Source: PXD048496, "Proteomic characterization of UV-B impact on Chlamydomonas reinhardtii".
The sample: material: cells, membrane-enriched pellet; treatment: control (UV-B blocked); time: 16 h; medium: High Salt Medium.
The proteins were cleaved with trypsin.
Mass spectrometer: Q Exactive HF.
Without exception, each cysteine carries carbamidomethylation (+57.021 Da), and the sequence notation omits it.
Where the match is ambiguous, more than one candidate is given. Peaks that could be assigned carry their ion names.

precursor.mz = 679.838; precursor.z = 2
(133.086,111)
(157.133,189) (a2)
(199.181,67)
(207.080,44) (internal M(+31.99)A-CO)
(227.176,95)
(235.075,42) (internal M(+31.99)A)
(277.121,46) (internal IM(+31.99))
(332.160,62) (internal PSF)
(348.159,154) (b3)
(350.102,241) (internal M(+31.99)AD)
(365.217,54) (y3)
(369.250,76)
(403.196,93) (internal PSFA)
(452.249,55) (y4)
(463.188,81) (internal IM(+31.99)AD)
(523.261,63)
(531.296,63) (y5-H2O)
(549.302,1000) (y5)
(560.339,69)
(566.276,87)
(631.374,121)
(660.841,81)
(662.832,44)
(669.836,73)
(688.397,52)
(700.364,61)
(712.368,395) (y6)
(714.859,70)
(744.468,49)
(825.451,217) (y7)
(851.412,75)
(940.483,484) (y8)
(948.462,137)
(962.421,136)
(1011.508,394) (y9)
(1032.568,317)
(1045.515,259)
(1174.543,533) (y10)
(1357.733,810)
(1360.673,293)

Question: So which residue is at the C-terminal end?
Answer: It is lysine (K).

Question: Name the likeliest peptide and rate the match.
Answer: {"AIM(+31.99)ADLYPSFAK": "90%"}